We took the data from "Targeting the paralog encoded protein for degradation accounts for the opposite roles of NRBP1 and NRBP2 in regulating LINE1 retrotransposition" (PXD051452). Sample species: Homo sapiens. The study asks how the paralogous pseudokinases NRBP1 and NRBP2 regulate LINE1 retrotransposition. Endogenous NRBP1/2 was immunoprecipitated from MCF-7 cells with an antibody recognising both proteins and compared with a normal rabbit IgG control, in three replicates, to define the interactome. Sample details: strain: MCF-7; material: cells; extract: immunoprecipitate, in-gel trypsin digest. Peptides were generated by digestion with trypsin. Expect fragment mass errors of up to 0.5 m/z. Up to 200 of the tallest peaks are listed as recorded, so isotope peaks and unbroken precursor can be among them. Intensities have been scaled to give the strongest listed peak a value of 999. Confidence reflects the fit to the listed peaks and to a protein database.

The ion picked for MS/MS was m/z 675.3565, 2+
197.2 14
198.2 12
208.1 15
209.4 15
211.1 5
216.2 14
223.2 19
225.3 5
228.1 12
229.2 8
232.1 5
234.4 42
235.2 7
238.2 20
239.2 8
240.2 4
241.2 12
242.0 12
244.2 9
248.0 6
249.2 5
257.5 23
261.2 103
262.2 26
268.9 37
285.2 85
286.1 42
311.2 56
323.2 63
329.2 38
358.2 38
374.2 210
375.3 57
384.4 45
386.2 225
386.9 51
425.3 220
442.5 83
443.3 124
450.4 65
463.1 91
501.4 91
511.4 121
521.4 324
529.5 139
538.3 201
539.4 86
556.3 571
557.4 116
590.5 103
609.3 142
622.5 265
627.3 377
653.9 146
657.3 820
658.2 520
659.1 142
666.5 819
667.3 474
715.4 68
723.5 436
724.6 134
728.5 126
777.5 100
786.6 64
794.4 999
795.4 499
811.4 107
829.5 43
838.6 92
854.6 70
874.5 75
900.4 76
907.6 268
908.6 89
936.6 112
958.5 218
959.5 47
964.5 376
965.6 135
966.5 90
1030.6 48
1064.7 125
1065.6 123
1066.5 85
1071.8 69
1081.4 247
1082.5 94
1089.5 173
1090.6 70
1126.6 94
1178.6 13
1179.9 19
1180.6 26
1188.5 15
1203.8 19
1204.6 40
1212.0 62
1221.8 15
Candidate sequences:
* [+26.0157]-SGNTGIATTFINK 0.85
Modified residues: an acetaldehyde adduct on the N-terminus | Explained intensity: 61% | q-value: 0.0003 | Protein match: Probable ATP-dependent RNA helicase DDX41 (DDX41, Q9UJV9) | Taxon: Homo sapiens
Fragment ions: 261.2 -> y(2) | 285.2 -> b(3) | 358.2 -> a(4) | 374.2 -> y(3) | 375.3 -> y(3) iso1 | 386.2 -> b(4) | 425.3 -> b(5)-H2O | 443.3 -> b(5) | 521.4 -> y(4) | 538.3 -> b(6)-H2O | 539.4 -> b(6)-H2O iso1 | 556.3 -> b(6) | 557.4 -> b(6) iso1 | 590.5 -> y(11)²⁺ | 609.3 -> b(7)-H2O | 622.5 -> y(5) | 627.3 -> b(7) | 666.5 -> p-H2O²⁺ | 723.5 -> y(6) | 724.6 -> y(6) iso1 | 728.5 -> b(8) | 777.5 -> y(7)-NH3 | 794.4 -> y(7) | 795.4 -> y(7) iso1 | 811.4 -> b(9)-H2O | 829.5 -> b(9) | 907.6 -> y(8) | 908.6 -> y(8) iso1 | 958.5 -> b(10)-H2O | 964.5 -> y(9) | 965.6 -> y(9) iso1 | 1071.8 -> b(11)-H2O | 1089.5 -> b(11) | 1090.6 -> b(11) iso1